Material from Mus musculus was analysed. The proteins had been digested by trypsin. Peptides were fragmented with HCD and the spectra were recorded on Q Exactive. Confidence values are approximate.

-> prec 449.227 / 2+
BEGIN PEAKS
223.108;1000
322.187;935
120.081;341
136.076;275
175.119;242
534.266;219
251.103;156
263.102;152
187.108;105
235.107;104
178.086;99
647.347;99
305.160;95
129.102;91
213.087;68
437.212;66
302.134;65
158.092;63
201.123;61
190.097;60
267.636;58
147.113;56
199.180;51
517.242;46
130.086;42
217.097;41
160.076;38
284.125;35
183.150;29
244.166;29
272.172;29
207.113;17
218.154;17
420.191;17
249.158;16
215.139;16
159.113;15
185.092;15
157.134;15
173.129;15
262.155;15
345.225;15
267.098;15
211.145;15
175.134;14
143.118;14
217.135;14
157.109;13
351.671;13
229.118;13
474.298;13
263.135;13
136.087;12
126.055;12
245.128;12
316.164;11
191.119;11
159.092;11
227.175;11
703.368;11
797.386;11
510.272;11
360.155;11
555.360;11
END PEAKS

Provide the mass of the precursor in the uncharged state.
From (m/z − 1.00728) × 2 we get 896.439 Da.

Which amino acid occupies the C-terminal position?
R, that is, arginine.

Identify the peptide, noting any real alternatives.
SYLPDFR
Confidence: very strong

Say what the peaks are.
imm F 120.081, imm Y 136.076, y1-H2O 157.109, y1-NH3 158.092, y1 175.119, int LP-CO 183.150, int PD-CO 185.092, int LP 211.145, int PD 213.087, a2 223.108, int DF-CO 235.107, b2 251.103, int DF 263.102, y4(2+) 267.636, y2-NH3 305.160, y2 322.187, int PDF 360.155, y3-NH3 420.191, y3 437.212, y4-NH3 517.242, y4 534.266, y5 647.347

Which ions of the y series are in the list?
y1, y2, y3, y4 and y5.